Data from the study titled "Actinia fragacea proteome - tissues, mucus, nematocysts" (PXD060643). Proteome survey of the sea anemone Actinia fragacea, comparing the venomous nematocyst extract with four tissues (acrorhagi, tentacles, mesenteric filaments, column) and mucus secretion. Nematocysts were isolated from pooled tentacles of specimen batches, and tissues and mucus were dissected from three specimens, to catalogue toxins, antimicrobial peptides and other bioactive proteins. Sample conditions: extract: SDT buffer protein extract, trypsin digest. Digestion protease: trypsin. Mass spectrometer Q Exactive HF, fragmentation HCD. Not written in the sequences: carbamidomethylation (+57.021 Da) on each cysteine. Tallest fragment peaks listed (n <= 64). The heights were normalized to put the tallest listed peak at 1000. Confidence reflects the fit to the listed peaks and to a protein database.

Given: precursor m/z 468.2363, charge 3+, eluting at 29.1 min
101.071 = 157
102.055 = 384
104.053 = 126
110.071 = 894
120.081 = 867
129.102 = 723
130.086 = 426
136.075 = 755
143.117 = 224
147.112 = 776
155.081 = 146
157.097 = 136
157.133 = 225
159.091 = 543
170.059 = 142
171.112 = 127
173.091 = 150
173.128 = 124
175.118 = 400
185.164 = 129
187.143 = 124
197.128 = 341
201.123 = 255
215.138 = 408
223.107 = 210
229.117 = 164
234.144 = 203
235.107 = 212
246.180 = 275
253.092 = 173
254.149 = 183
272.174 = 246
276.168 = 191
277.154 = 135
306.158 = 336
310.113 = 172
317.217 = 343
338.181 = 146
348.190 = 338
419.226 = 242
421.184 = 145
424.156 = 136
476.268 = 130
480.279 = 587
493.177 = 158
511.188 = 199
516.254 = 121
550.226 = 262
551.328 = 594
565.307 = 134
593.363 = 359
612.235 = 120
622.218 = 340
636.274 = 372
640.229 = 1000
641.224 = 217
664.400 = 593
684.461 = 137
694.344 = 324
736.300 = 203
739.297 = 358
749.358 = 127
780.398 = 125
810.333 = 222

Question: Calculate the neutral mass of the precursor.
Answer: Using (m/z − 1.00728) × 3, the mass is 1401.687 Da.

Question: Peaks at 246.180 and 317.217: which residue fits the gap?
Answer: Gap 71.037: alanine (A), residue mass 71.037.

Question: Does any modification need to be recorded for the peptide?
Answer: No modification to report.

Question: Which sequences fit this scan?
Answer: DGHGGSEVALYAVK (prob. 0.99)

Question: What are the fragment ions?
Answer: 102.055 is imm. E | 110.071 is imm. H | 129.102 is y1-H2O | 130.086 is y1-NH3 | 136.075 is imm. Y | 147.112 is y1 | 246.180 is y2 | 310.113 is b3 | 317.217 is y3 | 348.190 is internal ALY | 419.226 is internal ALYA | 424.156 is b5 | 480.279 is y4 | 493.177 is b6-H2O | 511.188 is b6 | 593.363 is y5 | 612.235 is a7 | 622.218 is b7-H2O | 640.229 is b7 | 664.400 is y6 | 739.297 is b8 | 810.333 is b9

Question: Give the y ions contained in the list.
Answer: y1, y2, y3, y4, y5 and y6.

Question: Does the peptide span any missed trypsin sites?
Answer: No site was missed.